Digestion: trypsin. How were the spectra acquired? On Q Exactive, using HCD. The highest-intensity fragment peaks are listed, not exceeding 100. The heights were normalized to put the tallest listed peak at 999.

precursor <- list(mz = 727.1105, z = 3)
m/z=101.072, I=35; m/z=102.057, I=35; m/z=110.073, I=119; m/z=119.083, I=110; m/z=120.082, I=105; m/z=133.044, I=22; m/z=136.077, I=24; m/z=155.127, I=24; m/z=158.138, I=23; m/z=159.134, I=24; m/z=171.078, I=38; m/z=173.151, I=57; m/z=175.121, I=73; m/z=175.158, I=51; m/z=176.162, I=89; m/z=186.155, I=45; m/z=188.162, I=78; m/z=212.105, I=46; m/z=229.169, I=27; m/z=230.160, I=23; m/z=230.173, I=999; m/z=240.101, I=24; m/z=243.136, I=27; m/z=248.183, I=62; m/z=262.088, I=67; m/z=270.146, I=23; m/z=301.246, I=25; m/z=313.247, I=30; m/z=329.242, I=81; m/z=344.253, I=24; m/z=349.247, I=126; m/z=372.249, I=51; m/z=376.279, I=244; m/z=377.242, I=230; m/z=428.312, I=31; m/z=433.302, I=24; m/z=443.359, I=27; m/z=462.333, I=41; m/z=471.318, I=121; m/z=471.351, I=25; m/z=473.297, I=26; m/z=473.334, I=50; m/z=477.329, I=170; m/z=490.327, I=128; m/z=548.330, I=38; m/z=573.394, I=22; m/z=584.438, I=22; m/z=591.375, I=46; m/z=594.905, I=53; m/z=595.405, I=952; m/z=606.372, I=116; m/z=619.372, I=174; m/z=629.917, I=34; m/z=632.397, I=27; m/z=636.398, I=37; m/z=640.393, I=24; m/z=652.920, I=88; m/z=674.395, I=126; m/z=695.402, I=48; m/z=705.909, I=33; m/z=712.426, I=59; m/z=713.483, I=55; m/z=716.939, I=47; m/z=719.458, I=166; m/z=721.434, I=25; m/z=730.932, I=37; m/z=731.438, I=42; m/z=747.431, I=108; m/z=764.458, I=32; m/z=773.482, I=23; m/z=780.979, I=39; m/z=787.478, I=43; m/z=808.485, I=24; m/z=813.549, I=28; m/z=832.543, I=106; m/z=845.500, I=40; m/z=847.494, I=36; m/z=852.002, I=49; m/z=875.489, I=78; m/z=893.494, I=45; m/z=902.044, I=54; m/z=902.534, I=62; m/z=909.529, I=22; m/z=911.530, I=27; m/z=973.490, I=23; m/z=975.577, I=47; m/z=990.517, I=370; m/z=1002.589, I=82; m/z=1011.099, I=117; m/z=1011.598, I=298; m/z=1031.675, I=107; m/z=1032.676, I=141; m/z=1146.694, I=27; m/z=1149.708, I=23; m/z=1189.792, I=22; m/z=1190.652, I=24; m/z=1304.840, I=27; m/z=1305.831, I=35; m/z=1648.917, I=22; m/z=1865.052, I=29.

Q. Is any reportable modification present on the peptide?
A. Yes; a TMT 6/10/11-plex tag on the N-terminus, deamidation on N6, a TMT 6/10/11-plex tag on K7 and a TMT 6/10/11-plex tag on K12.

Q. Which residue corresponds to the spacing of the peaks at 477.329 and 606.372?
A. That is a gap of 129.043, so it matches glutamate (E) (residue mass 129.043).

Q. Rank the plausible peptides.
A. (+229.16)-FLEQQN(+0.98)K(+229.16)LLETK(+229.16) - 99%

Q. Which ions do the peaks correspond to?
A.
* 230.173 = tag ion
* 595.405 = y6++
* 990.517 = b6
* 376.279 = y1
* 377.242 = b1
* 619.372 = b3
* 477.329 = y2
* 719.458 = y4
* 490.327 = b2
* 674.395 = b7++
* 349.247 = a1
* 606.372 = y3
* 747.431 = b4
* 832.543 = y5
* 120.082 = Imm-F
* 652.920 = y7++
* 875.489 = b5
* 902.534 = b11++
* 713.483 = internal-K(+229.16)LLE
* 902.044 = y11++
* 852.002 = b10++
* 591.375 = a3
* 787.478 = b9++
* 731.438 = b8++ M+1
* 462.333 = a2
* 845.500 = y10++
* 780.979 = y9++
* 730.932 = b8++
* 847.494 = a5
* 101.072 = Imm-Q
* 102.057 = Imm-E
* 243.136 = internal-LE
* 1304.840 = y7
* 443.359 = internal-K(+229.16)L-CO
* 473.297 = internal-N(+0.98)K(+229.16)
* 471.351 = internal-K(+229.16)L
* 721.434 = prec-NH3+++
* 973.490 = b6-NH3
* 230.160 = y2-H2O++
* 584.438 = internal-K(+229.16)LL

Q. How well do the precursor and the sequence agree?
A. The error is +10.5 ppm relative to the theoretical m/z of 727.1029.

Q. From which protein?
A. Keratin, type II cuticular Hb1 (Krt81, Q9ERE2, Mus musculus), residues 126 to 137 (other genes whose proteins hold it: 5).